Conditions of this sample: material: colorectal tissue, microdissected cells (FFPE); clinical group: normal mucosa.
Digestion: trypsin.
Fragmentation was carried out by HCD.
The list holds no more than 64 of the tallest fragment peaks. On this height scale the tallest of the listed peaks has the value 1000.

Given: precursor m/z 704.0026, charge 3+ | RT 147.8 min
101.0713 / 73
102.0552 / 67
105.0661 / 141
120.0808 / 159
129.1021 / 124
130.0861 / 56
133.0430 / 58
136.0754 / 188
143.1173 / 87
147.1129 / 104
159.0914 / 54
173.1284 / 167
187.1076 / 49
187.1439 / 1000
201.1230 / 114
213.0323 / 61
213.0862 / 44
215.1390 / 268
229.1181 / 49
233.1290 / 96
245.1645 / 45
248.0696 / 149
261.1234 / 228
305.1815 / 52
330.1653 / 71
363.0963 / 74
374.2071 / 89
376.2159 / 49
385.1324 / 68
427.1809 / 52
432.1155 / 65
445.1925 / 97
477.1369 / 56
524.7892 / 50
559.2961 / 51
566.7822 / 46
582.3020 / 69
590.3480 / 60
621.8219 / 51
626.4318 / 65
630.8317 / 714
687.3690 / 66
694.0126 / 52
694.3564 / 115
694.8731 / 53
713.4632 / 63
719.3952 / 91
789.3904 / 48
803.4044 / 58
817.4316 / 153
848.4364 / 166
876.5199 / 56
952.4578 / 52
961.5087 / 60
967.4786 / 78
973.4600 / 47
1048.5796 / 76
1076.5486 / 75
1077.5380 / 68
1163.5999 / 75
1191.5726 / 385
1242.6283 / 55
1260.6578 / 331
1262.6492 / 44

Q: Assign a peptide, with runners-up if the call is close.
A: SC(cam)DNPYIPN(deam)GDYSPLRIK, 0.99

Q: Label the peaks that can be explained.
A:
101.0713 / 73 ?
102.0552 / 67 ?
105.0661 / 141 ?
120.0808 / 159 ?
129.1021 / 124 y1-H2O
130.0861 / 56 y1-NH3
133.0430 / 58 imm C(cam)
136.0754 / 188 imm Y
143.1173 / 87 ?
147.1129 / 104 y1
159.0914 / 54 ?
173.1284 / 167 ?
187.1076 / 49 ?
187.1439 / 1000 ?
201.1230 / 114 ?
213.0323 / 61 ?
213.0862 / 44 ?
215.1390 / 268 ?
229.1181 / 49 ?
233.1290 / 96 ?
245.1645 / 45 ?
248.0696 / 149 b2
261.1234 / 228 ?
305.1815 / 52 ?
330.1653 / 71 ?
363.0963 / 74 b3
374.2071 / 89 PYI internal
376.2159 / 49 ?
385.1324 / 68 PN(deam)GD internal
427.1809 / 52 ?
432.1155 / 65 ?
445.1925 / 97 ?
477.1369 / 56 b4
524.7892 / 50 y9^2+
559.2961 / 51 ?
566.7822 / 46 ?
582.3020 / 69 y10^2+
590.3480 / 60 ?
621.8219 / 51 y11-H2O^2+
626.4318 / 65 y5
630.8317 / 714 y11^2+
687.3690 / 66 y12^2+
694.0126 / 52 ?
694.3564 / 115 ?
694.8731 / 53 ?
713.4632 / 63 y6
719.3952 / 91 ?
789.3904 / 48 ?
803.4044 / 58 ?
817.4316 / 153 y14^2+
848.4364 / 166 ?
876.5199 / 56 y7
952.4578 / 52 ?
961.5087 / 60 ?
967.4786 / 78 ?
973.4600 / 47 ?
1048.5796 / 76 y9
1076.5486 / 75 ?
1077.5380 / 68 ?
1163.5999 / 75 y10
1191.5726 / 385 ?
1242.6283 / 55 y11-H2O
1260.6578 / 331 y11
1262.6492 / 44 ?

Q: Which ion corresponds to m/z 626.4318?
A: m/z 626.4318 is assigned as y5, that is, the last 5 residues (PLRIK), charge 1+.